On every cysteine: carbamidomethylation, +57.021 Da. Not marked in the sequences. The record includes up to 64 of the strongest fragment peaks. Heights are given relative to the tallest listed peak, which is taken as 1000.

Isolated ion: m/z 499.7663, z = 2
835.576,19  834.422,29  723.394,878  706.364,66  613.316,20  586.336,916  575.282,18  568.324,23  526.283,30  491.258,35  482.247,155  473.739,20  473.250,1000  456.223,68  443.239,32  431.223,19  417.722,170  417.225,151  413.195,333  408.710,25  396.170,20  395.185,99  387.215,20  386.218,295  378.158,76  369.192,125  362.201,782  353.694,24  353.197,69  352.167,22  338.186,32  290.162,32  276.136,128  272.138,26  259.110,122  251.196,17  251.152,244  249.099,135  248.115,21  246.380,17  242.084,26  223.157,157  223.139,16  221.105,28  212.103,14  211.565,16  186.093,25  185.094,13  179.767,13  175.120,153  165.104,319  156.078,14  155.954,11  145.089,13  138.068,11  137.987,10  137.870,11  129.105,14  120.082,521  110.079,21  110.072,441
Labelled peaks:
ion	m/z
imm. H	110.072
imm. F	120.082
y1	175.120
internal SP	185.094
internal PN	212.103
internal HL-CO	223.157
internal HL	251.152
b2-NH3	259.110
y2-NH3	272.138
b2	276.136
internal HLS	338.186
y6-H2O 2+	353.197
y6 2+	362.201
y3-NH3	369.192
y3	386.218
b3-H2O	395.185
b3-NH3	396.170
b3	413.195
y7-H2O 2+	417.225
y7-NH3 2+	417.722
y4-NH3	456.223
y4	473.250
b4	526.283
y5-H2O	568.324
y5	586.336
b5	613.316
y6-NH3	706.364
y6	723.394
y7-NH3	834.422
Match: FQHLSPNR [99%]
Modifications: none
Formula: C44H67N15O12
From protein: Ankyrin repeat domain-containing protein 55 (ANKRD55, Q3KP44)

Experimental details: The sample was sourced from Homo sapiens. Tandem mass spectra were obtained by HCD.